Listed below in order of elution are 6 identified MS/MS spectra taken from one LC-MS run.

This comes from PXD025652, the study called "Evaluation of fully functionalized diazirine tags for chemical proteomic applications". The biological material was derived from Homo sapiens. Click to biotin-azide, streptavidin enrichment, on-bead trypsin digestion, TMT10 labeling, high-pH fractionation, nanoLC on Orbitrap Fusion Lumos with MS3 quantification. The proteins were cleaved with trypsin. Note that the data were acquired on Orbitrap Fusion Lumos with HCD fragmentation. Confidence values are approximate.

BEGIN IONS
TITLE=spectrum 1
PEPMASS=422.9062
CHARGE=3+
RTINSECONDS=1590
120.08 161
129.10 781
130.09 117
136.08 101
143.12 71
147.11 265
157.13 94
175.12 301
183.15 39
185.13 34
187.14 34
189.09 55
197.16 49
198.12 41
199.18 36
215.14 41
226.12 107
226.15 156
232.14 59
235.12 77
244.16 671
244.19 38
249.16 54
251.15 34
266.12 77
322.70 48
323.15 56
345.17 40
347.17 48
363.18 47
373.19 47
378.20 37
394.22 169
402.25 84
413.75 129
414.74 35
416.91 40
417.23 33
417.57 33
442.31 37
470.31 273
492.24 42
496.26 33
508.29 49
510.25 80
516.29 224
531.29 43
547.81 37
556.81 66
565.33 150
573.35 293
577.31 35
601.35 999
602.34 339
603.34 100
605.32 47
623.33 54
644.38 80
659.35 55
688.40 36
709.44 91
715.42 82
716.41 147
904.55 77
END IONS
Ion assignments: 175.12 y1; 402.25 y3; 516.29 y4; 644.38 y5; 322.70 y5^2; 904.55 y7; 565.33 y9^2; 235.12 b2; 363.18 b3; 510.25 b4; 623.33 b5; 508.29 y8-17^2; 556.81 y9-17^2; 345.17 b3-18; 492.24 b4-18; 605.32 b5-18; 416.91 precursor-18^3; 417.23 precursor-17^3; 373.19 PQF internal; 120.08 immonium F
Call: HPQFLKNQVR - very strong, 99%
Mods: none; Precursor mass error: -2.0 ppm; Observed mass: 1265.697 Da

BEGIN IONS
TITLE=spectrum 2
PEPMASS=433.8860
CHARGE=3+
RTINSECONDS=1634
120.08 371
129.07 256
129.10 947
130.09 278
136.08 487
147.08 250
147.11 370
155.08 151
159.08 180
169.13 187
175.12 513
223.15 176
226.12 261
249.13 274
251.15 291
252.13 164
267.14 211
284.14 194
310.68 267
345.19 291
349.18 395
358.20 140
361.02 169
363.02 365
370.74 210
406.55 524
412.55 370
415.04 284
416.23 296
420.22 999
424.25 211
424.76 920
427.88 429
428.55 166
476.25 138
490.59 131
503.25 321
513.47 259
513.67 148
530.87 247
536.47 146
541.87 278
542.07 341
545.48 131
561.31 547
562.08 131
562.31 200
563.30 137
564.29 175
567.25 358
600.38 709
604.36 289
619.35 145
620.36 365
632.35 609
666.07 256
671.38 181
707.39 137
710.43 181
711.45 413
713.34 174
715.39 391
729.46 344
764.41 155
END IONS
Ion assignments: 175.12 y1; 349.18 y3; 420.22 y4; 567.25 y5; 561.31 b5; 632.35 b6; 715.39 b7-18; 358.20 b7-18^2; 412.55 precursor-64^3; 427.88 precursor-18^3; 120.08 immonium F
Call: RLFSGATM(ox)ASSR - very strong, 99%
Mods: oxidation on M8; Precursor mass error: -3.0 ppm; Observed mass: 1298.636 Da

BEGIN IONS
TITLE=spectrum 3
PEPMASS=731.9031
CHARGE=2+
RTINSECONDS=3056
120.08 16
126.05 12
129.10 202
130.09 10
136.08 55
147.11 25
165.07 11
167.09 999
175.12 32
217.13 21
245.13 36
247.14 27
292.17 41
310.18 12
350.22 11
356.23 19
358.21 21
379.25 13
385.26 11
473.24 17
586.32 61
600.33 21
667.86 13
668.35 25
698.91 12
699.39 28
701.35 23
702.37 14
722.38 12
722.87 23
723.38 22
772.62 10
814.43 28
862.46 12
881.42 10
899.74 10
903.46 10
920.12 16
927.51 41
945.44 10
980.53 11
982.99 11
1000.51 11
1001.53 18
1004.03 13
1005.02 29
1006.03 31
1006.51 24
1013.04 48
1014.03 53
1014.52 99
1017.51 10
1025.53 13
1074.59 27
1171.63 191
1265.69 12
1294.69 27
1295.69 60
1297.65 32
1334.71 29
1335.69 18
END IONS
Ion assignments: 147.11 y1; 310.18 y2; 473.24 y3; 701.35 y5; 814.43 y6; 927.51 y7; 1074.59 y8; 1171.63 y9; 586.32 y9^2; 1334.71 y10; 667.86 y10^2; 292.17 b2; 129.10 y1-18; 130.09 y1-17; 723.38 precursor-17^2; 358.21 PFI internal; 120.08 immonium F; 136.08 immonium Y
Call: KYPFILEVYYK - very strong, 99%
Mods: none; Precursor mass error: +0.6 ppm; Observed mass: 1461.792 Da

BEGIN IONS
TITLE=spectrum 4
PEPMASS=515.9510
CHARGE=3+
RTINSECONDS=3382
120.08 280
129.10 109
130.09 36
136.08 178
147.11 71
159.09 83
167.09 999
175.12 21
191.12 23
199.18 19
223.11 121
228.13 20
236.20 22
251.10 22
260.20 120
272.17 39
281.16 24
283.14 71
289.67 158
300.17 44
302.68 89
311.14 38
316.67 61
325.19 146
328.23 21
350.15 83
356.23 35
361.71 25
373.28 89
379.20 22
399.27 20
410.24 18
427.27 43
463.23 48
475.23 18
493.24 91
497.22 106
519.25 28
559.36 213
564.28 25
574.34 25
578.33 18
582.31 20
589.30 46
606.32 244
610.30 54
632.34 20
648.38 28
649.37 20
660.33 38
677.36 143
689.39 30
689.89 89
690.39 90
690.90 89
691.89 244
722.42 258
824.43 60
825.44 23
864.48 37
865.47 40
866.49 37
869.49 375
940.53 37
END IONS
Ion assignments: 147.11 y1; 260.20 y2; 373.28 y3; 559.36 y4; 722.42 y5; 361.71 y5^2; 869.49 y6; 940.53 y7; 648.38 y10^2; 251.10 b2; 379.20 b3; 493.24 b4; 606.32 b5; 677.36 b6; 824.43 b7; 129.10 y1-18; 130.09 y1-17; 475.23 b4-18; 589.30 b5-17; 660.33 b6-17; 223.11 a2; 578.33 a5; 649.37 a6; 228.13 NL internal; 272.17 WI-28 internal; 283.14 FY-28 internal; 300.17 WI internal; 311.14 FY internal; 350.15 YW internal; 356.23 KNL internal; 427.27 KNLA internal; 463.23 YWI internal; 497.22 FYW internal; 610.30 FYWI internal; 120.08 immonium F; 136.08 immonium Y; 159.09 immonium W
Call: SYKNLAFYWILK - very strong, 99%
Mods: none; Precursor mass error: -5.1 ppm; Observed mass: 1544.831 Da

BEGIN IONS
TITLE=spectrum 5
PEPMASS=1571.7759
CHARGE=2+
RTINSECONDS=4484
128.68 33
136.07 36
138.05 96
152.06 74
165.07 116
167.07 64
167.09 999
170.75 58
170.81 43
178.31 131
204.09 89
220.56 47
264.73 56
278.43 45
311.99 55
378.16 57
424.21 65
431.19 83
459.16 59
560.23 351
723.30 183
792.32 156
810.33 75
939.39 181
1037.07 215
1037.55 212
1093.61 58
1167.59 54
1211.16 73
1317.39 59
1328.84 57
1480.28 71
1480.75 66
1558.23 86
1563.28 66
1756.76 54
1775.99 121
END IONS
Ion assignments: 424.21 y3; 1775.99 y16; 1037.07 y19^2; 1093.61 y20^2; 1480.75 y26^2; 431.19 b4; 560.23 b5; 723.30 b6; 810.33 b7; 165.07 b2-18; 792.32 b7-18; 939.39 b8-18; 1563.28 precursor-17^2; 378.16 TFE internal; 136.07 immonium Y
Call: (pyro)-QATFEYSFIPAEPMGGRPFGLVINLNYK - strong, 90%
Mods: cyclisation to pyroglutamate on the N-terminus; Precursor mass error: -8.3 ppm; Observed mass: 3141.537 Da

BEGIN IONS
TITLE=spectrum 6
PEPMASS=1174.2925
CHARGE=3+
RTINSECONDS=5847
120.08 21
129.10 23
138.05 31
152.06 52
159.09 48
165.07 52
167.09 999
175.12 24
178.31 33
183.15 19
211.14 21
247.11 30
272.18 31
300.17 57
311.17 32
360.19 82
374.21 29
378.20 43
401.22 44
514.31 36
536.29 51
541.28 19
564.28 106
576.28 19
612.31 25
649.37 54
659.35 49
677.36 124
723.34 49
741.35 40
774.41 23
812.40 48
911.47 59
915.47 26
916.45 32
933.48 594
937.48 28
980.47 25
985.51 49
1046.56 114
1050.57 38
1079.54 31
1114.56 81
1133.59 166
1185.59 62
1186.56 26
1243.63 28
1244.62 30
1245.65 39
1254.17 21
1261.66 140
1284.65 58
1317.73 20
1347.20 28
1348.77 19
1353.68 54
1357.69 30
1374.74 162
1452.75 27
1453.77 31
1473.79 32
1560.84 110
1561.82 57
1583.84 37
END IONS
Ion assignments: 175.12 y1; 576.28 y5; 723.34 y6; 933.48 y8; 1046.56 y9; 1133.59 y10; 1261.66 y11; 1374.74 y12; 1473.79 y13; 1560.84 y14; 378.20 b3; 564.28 b4; 677.36 b5; 774.41 b6; 1050.57 b8; 1317.73 b11; 915.47 y8-18; 916.45 y8-17; 1243.63 y11-18; 1244.62 y11-17; 1357.69 y12-17; 247.11 b2-18; 360.19 b3-18; 659.35 b5-18; 536.29 a4; 649.37 a5; 183.15 IP-28 internal; 211.14 IP internal; 272.18 LW-28 internal; 300.17 LW internal; 401.22 TLW internal; 541.28 PLGC(cam)L internal; 612.31 PLGC(cam)LA internal; 120.08 immonium F; 159.09 immonium W
Call: YTLWIPLYPLGC(cam)LAEAVSVIQSIPIFNETGR - very strong, 98%
Mods: carbamidomethylation on C12; Precursor mass error: +2.3 ppm; Observed mass: 3519.856 Da